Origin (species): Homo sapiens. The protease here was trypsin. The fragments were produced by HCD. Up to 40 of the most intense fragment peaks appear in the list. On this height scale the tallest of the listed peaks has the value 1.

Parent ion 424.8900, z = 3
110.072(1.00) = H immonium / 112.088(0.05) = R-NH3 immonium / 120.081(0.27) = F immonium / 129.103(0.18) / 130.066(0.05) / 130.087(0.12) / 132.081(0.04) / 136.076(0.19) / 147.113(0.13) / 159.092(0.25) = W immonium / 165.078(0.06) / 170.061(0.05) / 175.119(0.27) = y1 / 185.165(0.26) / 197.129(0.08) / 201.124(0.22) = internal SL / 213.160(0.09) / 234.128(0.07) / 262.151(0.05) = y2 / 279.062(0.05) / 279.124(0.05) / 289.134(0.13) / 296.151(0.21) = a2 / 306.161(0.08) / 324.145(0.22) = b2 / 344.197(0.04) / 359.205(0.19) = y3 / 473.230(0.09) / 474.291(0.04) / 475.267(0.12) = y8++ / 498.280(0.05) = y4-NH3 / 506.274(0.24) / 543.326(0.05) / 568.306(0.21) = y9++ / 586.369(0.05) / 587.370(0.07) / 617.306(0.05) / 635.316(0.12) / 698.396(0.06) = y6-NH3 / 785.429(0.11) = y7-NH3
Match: HWFSSLRPSR
Confidence: probable, 90%
Explained intensity: 58% | Bond coverage: 5 of 9 | Observed mass: 1271.648 Da